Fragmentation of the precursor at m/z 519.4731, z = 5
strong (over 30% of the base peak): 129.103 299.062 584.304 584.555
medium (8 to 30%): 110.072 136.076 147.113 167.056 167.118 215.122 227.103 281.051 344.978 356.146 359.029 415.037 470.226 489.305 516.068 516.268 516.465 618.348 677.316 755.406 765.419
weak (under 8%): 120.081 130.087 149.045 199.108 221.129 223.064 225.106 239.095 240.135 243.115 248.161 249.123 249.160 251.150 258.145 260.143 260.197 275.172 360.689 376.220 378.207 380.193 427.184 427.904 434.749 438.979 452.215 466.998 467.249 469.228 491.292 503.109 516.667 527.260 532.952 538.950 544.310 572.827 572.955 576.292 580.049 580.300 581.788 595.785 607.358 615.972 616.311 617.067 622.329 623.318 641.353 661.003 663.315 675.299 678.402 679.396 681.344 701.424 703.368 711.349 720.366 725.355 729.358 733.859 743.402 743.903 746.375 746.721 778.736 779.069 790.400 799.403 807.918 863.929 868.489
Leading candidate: KMPEKDLHEGFHYIIHELTQK, 99%
Matched intensity: 37%; From protein: Serpin A12 (SERPINA12, Q8IW75); Organism: Homo sapiens; Precursor neutral mass: 2592.329 Da; Stretches of unproven order: K1-M2, P3-E4, K5-D6, L7-H8, G10-F11
What each peak is: 110.072 -> imm. H, 120.081 -> imm. F, 129.103 -> y1-H2O, 130.087 -> y1-NH3, 136.076 -> imm. Y, 147.113 -> y1, 243.115 -> b2-NH3, 258.145 -> y2-NH3, 260.143 -> b2, 275.172 -> y2, 376.220 -> y3, 378.207 -> y6 2+, 380.193 -> internal LHE, 427.904 -> y10 3+, 434.749 -> y7 2+, 470.226 -> internal PEKD, 489.305 -> y4, 491.292 -> y8 2+, 516.068 -> precursor-NH3 5+, 516.268 -> precursor-NH3 5+ 13C, 516.465 -> precursor-NH3 5+ 13C2, 516.667 -> precursor-NH3 5+ 13C3, 538.950 -> y13 3+, 572.827 -> y9 2+, 618.348 -> y5, 622.329 -> y15 3+, 641.353 -> y10 2+, 703.368 -> y17 3+, 711.349 -> b6-H2O, 720.366 -> internal PEKDLH, 725.355 -> b12 2+, 729.358 -> b6, 743.402 -> y12 2+, 743.903 -> y12 2+ 13C, 755.406 -> y6, 778.736 -> y19 3+, 779.069 -> y19 3+ 13C, 799.403 -> y13-NH3 2+, 807.918 -> y13 2+, 868.489 -> y7

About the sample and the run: Taxon: Homo sapiens. Protein digestion was performed with trypsin. The experiment used HCD for fragmentation.